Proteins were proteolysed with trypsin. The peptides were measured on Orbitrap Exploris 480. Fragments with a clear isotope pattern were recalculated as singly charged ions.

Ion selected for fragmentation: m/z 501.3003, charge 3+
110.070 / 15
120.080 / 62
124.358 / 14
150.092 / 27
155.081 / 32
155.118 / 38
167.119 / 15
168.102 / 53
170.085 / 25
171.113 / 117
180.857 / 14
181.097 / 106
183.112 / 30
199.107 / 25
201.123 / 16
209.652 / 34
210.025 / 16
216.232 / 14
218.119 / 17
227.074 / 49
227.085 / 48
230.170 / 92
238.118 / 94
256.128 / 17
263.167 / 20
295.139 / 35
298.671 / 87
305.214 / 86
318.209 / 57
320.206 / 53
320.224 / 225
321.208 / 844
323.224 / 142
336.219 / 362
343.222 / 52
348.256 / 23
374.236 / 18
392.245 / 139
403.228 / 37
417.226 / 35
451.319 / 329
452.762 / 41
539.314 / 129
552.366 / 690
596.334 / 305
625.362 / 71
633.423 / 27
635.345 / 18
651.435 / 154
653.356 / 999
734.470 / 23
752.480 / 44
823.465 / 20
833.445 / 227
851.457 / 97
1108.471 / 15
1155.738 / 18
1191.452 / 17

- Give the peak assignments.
  451.319: y(1) +K[TMTpro], 552.366: y(2) +T, 651.435: y(3) +V, 752.480: y(4) +T, 392.245: b(1) +[TMTpro]-S, 539.314: b(2) +F, 596.334: b(3) +G, 653.356: b(4) +G, 851.457: b(6) +PT, 633.423: y(3)-H2O, 734.470: y(4)-H2O, 635.345: b(4)-H2O, 833.445: b(6)-H2O, 625.362: a(4), 823.465: a(6), 155.081: internal-GP, 171.113: internal-PT-CO, 181.097: internal-PT-H2O, 183.112: internal-TV-H2O, 199.107: internal-PT, 201.123: internal-TV, 238.118: internal-GPT-H2O, 256.128: internal-GPT, 120.080: immonium F, 305.214: cleaved tag

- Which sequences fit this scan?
  1. [TMTpro]-SFGGPTVTK[TMTpro] (near certain)

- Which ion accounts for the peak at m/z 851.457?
  Peak at m/z 851.457, assigned b(6): the first 6 residues (SFGGPT), charge 1+.

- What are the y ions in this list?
  y1, y2, y3 and y4.